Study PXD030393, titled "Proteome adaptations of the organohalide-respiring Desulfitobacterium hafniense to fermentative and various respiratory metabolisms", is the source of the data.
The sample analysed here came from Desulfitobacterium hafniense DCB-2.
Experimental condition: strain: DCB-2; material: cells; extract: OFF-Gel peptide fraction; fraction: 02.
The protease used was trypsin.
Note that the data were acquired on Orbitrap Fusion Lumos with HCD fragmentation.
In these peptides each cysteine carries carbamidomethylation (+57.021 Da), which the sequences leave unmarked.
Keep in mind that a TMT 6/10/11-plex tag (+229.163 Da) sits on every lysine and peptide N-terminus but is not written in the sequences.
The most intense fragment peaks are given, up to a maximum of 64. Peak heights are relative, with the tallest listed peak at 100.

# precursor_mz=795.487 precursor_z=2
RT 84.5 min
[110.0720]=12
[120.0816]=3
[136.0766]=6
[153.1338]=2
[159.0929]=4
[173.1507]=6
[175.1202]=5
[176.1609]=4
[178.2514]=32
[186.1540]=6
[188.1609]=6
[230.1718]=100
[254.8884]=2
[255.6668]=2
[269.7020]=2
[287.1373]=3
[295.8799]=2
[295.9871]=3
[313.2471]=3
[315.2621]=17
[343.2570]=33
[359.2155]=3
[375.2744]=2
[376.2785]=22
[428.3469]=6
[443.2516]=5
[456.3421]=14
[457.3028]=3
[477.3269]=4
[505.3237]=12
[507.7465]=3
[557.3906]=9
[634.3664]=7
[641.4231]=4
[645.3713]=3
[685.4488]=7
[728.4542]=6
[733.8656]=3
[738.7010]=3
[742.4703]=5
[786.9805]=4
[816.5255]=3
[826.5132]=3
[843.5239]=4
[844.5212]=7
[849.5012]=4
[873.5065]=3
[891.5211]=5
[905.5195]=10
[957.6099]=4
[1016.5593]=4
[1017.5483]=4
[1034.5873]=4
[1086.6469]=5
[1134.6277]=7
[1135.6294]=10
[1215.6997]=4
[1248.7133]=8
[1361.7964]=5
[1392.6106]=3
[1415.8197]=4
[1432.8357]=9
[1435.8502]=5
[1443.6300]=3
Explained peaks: y(1) 376.2785, y(2) 505.3237, y(3) 634.3664, y(6) 905.5195, y(8) 1134.6277, b(1) 343.2570, b(2) 456.3421, b(3) 557.3906, b(4) 685.4488, b(5) 742.4703, b(6) 843.5239, y(7)-NH3 1016.5593, a(1) 315.2621, a(2) 428.3469, prec-NH3²⁺ 786.9805, internal TQG 287.1373, cleaved tag 230.1718
Proposed sequence: LLTQGTIEEK - very strong
Monoisotopic mass: 1588.9442 Da
Bond coverage: 9 of 9
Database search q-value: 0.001
Species: Desulfitobacterium hafniense
Observed mass: 1588.959 Da
Order not fixed by the main ion series: none